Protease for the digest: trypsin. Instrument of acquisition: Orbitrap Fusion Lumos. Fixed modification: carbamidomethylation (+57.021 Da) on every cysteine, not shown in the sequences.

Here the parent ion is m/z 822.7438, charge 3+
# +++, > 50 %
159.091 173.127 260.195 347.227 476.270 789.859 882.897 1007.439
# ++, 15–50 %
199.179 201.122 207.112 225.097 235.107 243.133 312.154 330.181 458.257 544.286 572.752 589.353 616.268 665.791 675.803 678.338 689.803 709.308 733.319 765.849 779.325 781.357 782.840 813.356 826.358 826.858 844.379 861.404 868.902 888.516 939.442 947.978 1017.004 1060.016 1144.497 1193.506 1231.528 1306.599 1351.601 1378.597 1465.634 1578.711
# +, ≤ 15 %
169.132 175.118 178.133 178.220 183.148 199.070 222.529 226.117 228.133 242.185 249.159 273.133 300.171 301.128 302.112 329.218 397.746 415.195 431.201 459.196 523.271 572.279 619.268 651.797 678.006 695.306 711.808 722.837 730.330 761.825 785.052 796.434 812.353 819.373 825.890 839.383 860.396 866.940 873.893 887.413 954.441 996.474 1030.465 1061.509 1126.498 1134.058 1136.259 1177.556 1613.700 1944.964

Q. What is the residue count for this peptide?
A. 20 residues.

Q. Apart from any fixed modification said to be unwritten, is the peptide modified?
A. No modifications to list.

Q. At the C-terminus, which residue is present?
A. K, that is, lysine.

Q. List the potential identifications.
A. ISFSHYNTREDIDWLIESLK - strong, 95% / ISFSHYNTREDDIWLIESLK - very weak, 5%

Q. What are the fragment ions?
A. 789.859 -> b13++, 347.227 -> y3, 882.897 -> b14++, 159.091 -> immonium W, 173.127 -> a2, 476.270 -> y4, 260.195 -> y2, 939.442 -> b15++, 201.122 -> b2, 947.978 -> y15++, 888.516 -> y7, 1060.016 -> y17++, 1578.711 -> b13, 458.257 -> y4-H2O, 589.353 -> y5, 544.286 -> a5, 330.181 -> b3-H2O, 675.803 -> b11++, 785.052 -> y19+++, 415.195 -> int(IDW), 873.893 -> b14-H2O++, 572.279 -> b5, 459.196 -> int(SFSH), 242.185 -> y2-H2O, 329.218 -> y3-H2O